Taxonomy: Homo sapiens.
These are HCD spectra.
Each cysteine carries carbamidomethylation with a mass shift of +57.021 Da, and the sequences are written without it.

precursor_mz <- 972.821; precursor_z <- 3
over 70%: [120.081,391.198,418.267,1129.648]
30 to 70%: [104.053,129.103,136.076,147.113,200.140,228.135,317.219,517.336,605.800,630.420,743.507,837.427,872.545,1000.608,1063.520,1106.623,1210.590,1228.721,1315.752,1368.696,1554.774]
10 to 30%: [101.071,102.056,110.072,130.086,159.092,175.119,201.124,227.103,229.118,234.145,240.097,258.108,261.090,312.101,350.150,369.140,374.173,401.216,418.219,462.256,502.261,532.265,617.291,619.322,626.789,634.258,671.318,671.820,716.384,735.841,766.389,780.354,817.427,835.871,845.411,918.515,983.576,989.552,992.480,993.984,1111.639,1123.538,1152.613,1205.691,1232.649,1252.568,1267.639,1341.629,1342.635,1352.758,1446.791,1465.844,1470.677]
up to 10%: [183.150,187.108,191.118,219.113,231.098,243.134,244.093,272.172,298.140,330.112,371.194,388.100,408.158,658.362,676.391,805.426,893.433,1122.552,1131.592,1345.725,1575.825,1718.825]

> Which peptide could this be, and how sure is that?
FAPIHAEAPEFMEMSVEQEILVTGIK
Reliability: 0.99
Other contenders: none found

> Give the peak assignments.
147.113 is y1 | 317.219 is y3 | 418.267 is y4 | 517.336 is y5 | 630.420 is y6 | 743.507 is y7 | 872.545 is y8 | 1000.608 is y9 | 1129.648 is y10 | 1228.721 is y11 | 1315.752 is y12 | 1446.791 is y13 | 1575.825 is y14 | 219.113 is b2 | 766.389 is b7 | 837.427 is b8 | 1063.520 is b10 | 532.265 is b10++ | 1210.590 is b11 | 605.800 is b11++ | 1341.629 is b12 | 671.318 is b12++ | 1470.677 is b13 | 735.841 is b13++ | 129.103 is y1-H2O | 130.086 is y1-NH3 | 201.124 is y4-NH3++ | 983.576 is y9-NH3 | 1111.639 is y10-H2O | 835.871 is b15-H2O++ | 191.118 is a2 | 187.108 is int(SV) | 227.103 is int(PE) | 229.118 is int(VE) | 240.097 is int(EQ-H2O) | 243.134 is int(EI) | 258.108 is int(EQ) | 261.090 is int(ME) | 298.140 is int(EAP) | 371.194 is int(QEI) | 374.173 is int(PEF) | 408.158 is int(EFM) | 619.322 is int(PIHAEA) | 634.258 is int(PEFME) | 101.071 is imm Q | 102.056 is imm E | 104.053 is imm M | 110.072 is imm H | 120.081 is imm F | 671.820 is b12++ isotope | 1342.635 is b12 isotope